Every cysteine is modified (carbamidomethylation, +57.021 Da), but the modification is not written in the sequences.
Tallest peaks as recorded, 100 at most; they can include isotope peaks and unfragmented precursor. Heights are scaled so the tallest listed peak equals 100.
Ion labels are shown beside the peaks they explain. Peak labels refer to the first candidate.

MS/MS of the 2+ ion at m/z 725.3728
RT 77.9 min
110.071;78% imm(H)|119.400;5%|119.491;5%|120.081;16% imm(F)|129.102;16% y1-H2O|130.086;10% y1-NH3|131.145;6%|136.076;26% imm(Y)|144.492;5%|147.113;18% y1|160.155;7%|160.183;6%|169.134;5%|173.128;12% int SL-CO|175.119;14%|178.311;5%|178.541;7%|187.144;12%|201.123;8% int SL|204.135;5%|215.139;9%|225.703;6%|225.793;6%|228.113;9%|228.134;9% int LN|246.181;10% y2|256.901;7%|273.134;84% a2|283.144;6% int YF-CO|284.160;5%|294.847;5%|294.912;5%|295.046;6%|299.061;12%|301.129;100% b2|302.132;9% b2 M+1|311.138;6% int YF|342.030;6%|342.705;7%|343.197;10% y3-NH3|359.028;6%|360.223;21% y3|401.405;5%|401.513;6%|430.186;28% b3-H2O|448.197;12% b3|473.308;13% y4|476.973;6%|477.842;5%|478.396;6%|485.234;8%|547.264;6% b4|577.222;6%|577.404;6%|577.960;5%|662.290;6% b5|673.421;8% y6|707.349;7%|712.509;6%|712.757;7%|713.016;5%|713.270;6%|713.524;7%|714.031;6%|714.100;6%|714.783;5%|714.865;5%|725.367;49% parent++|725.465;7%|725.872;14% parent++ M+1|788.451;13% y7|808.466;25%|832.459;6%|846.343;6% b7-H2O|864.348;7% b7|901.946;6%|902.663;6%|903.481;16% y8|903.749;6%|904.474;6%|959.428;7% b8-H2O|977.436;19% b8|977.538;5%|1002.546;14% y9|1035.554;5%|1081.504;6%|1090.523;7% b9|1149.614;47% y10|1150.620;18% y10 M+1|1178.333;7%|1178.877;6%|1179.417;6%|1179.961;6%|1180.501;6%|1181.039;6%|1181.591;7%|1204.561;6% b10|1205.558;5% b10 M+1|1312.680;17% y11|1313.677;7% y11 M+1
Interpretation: HYFVDDSLLNVK (99%)
Modified residues: none
Formula: C67H100N16O20
Precursor mass error: +0.7 ppm
Share of listed intensity explained: 65%
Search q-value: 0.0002
Precursor neutral mass: 1448.731 Da
Residues the ladder does not order: none

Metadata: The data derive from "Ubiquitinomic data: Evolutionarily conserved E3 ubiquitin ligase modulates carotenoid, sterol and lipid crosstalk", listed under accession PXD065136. Taxonomy: Phaffia rhodozyma. Recorded for this sample: strain: CBS 6938; material: cells; time: 12 h culture; extract: K-ε-GG ubiquitin remnant peptide enrichment. The digestion used trypsin. Acquisition details: instrument Q Exactive HF-X, fragmentation HCD.